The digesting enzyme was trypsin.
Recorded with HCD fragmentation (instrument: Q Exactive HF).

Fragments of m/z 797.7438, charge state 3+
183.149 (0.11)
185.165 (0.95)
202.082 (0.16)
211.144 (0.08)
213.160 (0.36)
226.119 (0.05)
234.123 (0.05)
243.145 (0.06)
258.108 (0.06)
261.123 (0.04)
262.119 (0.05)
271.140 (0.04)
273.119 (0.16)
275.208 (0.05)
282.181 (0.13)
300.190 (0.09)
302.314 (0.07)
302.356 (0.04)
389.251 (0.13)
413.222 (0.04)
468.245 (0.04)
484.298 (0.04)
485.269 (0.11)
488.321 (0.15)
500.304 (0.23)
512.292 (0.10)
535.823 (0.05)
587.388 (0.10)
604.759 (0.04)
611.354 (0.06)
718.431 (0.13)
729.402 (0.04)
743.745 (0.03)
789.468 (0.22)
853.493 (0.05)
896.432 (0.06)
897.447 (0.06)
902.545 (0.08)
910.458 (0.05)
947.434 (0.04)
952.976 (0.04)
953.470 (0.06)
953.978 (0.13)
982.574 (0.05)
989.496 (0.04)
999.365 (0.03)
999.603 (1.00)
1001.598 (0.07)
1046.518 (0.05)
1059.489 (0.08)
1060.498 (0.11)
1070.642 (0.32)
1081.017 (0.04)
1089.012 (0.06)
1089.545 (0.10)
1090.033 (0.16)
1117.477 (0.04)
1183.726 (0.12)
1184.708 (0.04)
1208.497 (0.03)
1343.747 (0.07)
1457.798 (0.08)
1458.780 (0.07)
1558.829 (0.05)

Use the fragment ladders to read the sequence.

The precursor m/z of 797.7438 at charge 3+ translates to a neutral mass of 2390.210 Da.

y series from the C-terminal end, starting value H2O + H+ (19.018):
y2 275.208: +256.190 = possibly K + K
y3 389.251: +114.043 = N
y4 488.321: +99.070 = V
y5 587.388: +99.067 = V
y6 718.431: +131.043 = M
y7 789.468: +71.037 = A
y8 902.545: +113.077 = L/I
y9 999.603: +97.058 = P
y10 1070.642: +71.039 = A
y11 1183.726: +113.084 = L/I
y12 1343.747: +160.021 = C(+57.02)
y13 1457.798: +114.051 = N
y14 1558.829: +101.031 = T
From the last y ion up to MH+: 832.39 = a stretch of undetermined residues

b fragments, read from the N-terminus, starting with one proton (1.007):
b2 213.160: +212.153 = a gap that fits L/I + V (order open)
b3 300.190: +87.030 = S
b5 485.269: +185.079 = a gap that fits A + N, or G + Q (order open)
b 1208.497: +723.228 = a stretch of undetermined residues

From b 485.269, y 1558.829 and the neutral mass: 348.13 = a stretch of undetermined residues

From these steps alone: (212.153 Da)S(185.079 Da)(348.13 Da)TNC[+57.0215]LAPLAMVVN(256.190 Da). L = Leu or Ile.

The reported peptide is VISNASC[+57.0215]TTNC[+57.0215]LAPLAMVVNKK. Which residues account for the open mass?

212.153: VI, 212.152 by calculation
185.079: NA, 185.080 by calculation
348.13: SC[+57.0215]T, 348.110 by calculation
256.190: KK, 256.190 by calculation
Calculated mass 2390.212 Da; observed 2390.210 Da.

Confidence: near certain
Fragment assignments: 275.208 -> y2, 389.251 -> y3, 488.321 -> y4, 587.388 -> y5, 718.431 -> y6, 789.468 -> y7, 902.545 -> y8, 999.603 -> y9, 500.304 -> y9^2, 1070.642 -> y10, 535.823 -> y10^2, 1183.726 -> y11, 1343.747 -> y12, 1457.798 -> y13, 729.402 -> y13^2, 1558.829 -> y14, 910.458 -> y16^2, 953.978 -> y17^2, 989.496 -> y18^2, 1046.518 -> y19^2, 1090.033 -> y20^2, 213.160 -> b2, 300.190 -> b3, 485.269 -> b5, 1208.497 -> b11, 982.574 -> y9-NH3, 1081.017 -> y20-H2O^2, 282.181 -> b3-H2O, 468.245 -> b5-NH3, 185.165 -> a2, 183.149 -> PL-CO internal, 202.082 -> SN internal, 211.144 -> PL internal, 243.145 -> NK internal, 273.119 -> SNA internal, 413.222 -> PLAM internal, 512.292 -> PLAMV internal, 611.354 -> PLAMVV internal